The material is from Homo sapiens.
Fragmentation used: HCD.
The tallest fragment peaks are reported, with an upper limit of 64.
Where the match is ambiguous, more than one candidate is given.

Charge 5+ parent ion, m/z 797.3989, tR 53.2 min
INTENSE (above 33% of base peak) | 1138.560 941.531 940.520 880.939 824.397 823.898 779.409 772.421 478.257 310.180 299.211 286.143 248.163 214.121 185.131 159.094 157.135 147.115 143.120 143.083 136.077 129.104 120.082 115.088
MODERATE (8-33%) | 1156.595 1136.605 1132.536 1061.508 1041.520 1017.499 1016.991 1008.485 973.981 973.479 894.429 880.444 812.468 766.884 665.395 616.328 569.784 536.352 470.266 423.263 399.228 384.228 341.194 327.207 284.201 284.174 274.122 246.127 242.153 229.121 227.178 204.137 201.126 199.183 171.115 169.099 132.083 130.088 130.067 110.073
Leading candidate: (carb)-ARLC(cam)AGVQADTLRVVIDRMLDRNC(cam)DTGAFELIYK, fairly high, 90%
Modified residues: carbamylation on the N-terminus, carbamidomethylation on C4 and carbamidomethylation on C24; Calculated monoisotopic mass: 3981.9975 Da; Mass error: -9.9 ppm; Share of listed intensity explained: 26%; Protein match: Tubulin monoglycylase TTLL3 (TTLL3, Q9Y4R7); Protein positions: 484-517; Protein's organism: Homo sapiens; Precursor neutral mass: 3981.958 Da
Interpreted peaks: 1138.560 = y10-H2O | 310.180 = y2 | 136.077 = b2^2+ | 129.104 = y1-H2O | 147.115 = y1 | 941.531 = b17^2+ | 940.520 = y8 | 120.082 = immonium F | 812.468 = y6 | 1156.595 = y10 | 130.088 = y1-NH3 | 973.981 = y16^2+ 13C | 665.395 = y5 | 384.228 = b3 | 536.352 = y4 | 569.784 = y10-H2O^2+ | 423.263 = y3 | 973.479 = y16^2+